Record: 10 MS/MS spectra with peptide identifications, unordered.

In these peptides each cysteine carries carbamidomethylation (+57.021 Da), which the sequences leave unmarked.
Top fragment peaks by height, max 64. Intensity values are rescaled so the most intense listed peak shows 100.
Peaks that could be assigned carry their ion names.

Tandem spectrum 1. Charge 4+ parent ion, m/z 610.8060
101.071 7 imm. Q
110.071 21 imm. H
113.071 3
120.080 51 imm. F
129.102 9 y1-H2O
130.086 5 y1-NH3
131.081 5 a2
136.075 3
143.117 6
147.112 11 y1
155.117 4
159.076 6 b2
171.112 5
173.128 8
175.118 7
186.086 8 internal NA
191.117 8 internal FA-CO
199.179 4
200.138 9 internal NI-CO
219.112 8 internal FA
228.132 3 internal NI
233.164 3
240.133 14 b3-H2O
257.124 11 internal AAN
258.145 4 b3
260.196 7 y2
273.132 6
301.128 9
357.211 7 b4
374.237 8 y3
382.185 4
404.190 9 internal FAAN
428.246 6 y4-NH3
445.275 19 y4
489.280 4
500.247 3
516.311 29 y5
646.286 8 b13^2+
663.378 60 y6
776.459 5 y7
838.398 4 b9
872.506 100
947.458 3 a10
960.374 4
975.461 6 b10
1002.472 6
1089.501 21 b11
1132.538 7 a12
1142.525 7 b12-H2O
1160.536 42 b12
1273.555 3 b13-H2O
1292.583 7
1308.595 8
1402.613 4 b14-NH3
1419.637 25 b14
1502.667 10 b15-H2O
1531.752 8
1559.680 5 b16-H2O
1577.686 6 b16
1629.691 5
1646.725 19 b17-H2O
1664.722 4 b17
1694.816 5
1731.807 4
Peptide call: GTVVDHTGAHNAMQTGSIFAANIK
Est. probability: 99%
Modified residues: none
Molecular formula: C104H166N32O34S
Bond coverage: 17 of 23
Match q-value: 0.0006

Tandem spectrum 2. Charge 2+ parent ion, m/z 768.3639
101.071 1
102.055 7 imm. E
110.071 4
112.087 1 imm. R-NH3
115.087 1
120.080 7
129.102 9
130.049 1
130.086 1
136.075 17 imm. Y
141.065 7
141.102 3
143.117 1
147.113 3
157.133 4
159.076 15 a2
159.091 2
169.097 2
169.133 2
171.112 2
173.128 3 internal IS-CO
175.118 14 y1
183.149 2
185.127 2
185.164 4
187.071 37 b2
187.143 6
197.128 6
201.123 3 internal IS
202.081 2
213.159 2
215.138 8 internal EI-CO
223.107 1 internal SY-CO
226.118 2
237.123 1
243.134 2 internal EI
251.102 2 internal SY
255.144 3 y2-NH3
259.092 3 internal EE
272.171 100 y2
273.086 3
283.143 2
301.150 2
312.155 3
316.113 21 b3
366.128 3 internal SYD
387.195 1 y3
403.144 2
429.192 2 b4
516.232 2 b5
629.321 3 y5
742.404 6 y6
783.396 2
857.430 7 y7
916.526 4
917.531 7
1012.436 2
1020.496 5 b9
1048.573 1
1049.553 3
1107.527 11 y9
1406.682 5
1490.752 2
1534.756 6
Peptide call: GEEISYDLLEDPR
Est. probability: 99%
Modified residues: none
Molecular formula: C66H102N16O26
Bond coverage: 11 of 12
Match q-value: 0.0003

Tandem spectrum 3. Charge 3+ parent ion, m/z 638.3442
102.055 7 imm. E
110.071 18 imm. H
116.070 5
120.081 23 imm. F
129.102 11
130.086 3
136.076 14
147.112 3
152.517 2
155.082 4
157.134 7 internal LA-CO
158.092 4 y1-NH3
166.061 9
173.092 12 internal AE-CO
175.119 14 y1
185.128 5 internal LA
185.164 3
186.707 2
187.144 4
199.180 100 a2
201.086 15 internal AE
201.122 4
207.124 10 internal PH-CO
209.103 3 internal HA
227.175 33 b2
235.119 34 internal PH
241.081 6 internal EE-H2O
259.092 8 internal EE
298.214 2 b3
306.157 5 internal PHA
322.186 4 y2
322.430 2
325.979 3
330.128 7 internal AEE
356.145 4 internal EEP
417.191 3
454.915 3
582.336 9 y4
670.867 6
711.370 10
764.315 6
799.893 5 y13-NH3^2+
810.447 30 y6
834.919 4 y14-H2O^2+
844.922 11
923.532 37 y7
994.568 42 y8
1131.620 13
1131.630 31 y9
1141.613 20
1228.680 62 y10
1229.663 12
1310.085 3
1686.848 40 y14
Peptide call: LLAEEEPHAIVEFLFR
Est. probability: 99%
Modified residues: none
Molecular formula: C90H137N21O25
Bond coverage: 10 of 15
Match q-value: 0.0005

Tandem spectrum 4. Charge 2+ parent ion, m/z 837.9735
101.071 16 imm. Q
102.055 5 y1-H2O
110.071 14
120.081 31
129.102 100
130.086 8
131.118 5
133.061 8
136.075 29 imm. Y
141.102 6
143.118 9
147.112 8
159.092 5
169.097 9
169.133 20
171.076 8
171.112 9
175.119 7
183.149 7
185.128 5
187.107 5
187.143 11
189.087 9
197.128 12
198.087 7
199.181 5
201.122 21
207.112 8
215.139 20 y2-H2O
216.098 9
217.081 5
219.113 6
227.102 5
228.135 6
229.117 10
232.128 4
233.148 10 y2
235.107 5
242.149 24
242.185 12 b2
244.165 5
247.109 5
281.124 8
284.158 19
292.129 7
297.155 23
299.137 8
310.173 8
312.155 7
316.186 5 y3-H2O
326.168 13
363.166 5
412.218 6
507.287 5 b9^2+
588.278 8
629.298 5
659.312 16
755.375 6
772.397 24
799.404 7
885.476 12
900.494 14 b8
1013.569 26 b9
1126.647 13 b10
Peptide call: LKPAQYQAILQSTLT
Est. probability: 90%
Modified residues: none
Molecular formula: C76H127N19O23
Bond coverage: 5 of 14
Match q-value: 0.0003

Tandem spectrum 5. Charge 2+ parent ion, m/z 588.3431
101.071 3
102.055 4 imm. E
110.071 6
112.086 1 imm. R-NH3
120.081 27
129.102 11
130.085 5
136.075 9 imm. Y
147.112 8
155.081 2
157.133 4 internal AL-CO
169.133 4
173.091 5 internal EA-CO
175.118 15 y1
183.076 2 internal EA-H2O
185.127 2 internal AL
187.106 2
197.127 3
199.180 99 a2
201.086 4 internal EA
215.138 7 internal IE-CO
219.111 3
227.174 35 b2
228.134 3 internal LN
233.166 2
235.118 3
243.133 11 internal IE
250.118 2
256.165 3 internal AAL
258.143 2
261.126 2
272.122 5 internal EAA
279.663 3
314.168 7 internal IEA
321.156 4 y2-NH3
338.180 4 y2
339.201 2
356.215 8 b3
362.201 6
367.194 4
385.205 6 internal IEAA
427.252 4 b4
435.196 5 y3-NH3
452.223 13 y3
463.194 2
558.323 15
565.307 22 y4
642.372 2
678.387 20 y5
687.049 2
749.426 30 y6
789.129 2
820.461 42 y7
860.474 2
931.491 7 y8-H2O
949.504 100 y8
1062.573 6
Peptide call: IIEAALLNYR
Est. probability: 99%
Modified residues: none
Molecular formula: C54H90N14O15
Bond coverage: 8 of 9
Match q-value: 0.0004

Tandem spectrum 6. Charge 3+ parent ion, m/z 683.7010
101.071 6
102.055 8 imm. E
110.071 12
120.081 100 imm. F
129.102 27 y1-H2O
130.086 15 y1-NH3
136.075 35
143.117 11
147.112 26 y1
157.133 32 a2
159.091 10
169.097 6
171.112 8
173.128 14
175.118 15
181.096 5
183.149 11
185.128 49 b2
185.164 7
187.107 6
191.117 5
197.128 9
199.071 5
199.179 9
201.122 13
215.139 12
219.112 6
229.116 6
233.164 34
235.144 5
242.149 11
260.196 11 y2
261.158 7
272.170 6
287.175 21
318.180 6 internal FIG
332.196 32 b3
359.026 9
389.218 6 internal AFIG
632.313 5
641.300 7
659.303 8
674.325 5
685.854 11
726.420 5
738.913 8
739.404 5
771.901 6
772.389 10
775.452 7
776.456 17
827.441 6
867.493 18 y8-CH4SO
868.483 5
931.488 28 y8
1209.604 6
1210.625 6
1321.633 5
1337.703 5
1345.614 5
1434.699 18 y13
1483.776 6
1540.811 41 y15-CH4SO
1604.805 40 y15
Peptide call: IAFIGLGNM(ox)GKPM(ox)AENLIK
Est. probability: 90%
Modified residues: oxidation on M9 and oxidation on M13
Molecular formula: C91H153N23O26S2
Bond coverage: 7 of 18
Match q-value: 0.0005

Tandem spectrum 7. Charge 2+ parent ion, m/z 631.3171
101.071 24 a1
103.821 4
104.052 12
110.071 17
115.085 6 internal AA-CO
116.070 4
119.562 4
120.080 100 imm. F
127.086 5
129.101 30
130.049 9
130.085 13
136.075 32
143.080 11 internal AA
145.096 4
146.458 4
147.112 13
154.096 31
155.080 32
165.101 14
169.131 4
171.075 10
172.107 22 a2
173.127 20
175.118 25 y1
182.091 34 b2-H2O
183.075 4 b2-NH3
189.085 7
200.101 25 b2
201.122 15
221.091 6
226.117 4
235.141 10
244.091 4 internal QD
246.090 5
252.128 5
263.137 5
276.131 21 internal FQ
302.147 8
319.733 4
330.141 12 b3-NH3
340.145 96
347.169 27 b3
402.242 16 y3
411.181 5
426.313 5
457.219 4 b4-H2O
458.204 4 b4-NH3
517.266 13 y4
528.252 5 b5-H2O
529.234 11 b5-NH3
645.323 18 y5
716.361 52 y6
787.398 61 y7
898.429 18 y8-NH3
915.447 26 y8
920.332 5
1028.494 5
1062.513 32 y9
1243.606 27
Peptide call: QAFQAAQDNLR
Est. probability: 99%
Modified residues: none
Molecular formula: C53H84N18O18
Bond coverage: 8 of 10
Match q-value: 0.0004

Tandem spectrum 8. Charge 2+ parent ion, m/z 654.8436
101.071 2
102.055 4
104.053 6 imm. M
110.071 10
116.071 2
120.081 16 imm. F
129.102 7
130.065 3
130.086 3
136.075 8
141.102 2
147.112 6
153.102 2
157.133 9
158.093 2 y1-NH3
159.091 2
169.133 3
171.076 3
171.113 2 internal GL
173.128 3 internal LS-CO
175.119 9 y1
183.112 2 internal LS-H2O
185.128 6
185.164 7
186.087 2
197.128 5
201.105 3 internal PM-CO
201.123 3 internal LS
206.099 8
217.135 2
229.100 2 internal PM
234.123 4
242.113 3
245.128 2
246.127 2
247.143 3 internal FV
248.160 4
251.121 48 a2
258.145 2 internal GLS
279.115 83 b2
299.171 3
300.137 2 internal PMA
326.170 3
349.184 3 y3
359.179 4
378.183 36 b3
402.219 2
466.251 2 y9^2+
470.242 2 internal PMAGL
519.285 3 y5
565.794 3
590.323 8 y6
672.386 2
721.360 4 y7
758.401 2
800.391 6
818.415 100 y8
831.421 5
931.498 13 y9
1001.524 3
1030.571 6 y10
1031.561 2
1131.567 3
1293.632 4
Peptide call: MFVIPMAGLSSR
Est. probability: 99%
Modified residues: none
Molecular formula: C58H97N15O15S2
Bond coverage: 8 of 11
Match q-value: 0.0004

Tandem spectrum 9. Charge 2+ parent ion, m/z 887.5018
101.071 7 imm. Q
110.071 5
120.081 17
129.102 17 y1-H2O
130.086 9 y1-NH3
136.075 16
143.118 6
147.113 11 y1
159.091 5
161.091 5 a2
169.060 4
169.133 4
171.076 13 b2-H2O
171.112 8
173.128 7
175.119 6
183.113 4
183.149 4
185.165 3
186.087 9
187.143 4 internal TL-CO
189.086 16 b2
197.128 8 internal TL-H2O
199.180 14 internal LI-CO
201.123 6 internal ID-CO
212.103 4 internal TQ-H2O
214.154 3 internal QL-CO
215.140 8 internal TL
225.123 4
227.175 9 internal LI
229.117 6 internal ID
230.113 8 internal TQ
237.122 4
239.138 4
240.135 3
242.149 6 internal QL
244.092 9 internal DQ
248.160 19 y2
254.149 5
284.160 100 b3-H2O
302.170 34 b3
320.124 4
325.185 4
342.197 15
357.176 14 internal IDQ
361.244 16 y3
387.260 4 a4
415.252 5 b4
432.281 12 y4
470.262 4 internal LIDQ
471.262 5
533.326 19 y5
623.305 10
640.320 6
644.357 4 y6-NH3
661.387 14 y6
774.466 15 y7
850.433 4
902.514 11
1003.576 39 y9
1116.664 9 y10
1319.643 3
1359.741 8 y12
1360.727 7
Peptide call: STLIDQLTQLQTALTK
Est. probability: 99%
Modified residues: none
Molecular formula: C77H136N20O27
Bond coverage: 12 of 15
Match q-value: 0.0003

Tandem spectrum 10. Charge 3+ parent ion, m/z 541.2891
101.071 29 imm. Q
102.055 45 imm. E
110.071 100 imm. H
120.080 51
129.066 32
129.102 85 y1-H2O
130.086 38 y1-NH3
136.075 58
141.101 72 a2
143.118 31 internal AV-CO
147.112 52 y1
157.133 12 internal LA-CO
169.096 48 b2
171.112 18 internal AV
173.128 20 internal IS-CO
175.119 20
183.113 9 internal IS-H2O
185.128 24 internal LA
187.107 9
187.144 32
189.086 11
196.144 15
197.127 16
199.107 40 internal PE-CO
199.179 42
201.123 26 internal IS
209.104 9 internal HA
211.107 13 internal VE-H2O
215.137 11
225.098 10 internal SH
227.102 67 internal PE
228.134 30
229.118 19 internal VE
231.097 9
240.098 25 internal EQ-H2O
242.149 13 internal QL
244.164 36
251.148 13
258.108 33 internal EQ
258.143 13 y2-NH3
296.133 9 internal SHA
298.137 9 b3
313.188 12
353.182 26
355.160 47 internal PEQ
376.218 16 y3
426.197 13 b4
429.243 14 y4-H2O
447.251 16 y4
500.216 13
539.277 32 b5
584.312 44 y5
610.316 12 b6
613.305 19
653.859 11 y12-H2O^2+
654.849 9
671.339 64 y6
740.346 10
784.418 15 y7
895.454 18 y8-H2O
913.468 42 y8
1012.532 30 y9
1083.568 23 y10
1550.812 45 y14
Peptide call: APEQLAVEISHATQK
Est. probability: 99%
Modified residues: none
Molecular formula: C70H116N20O24
Bond coverage: 13 of 14
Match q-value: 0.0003

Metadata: Proteins were cut into peptides with trypsin. For these measurements the instrument was Q Exactive. Charge deconvolution was applied to those fragments whose charge was readable.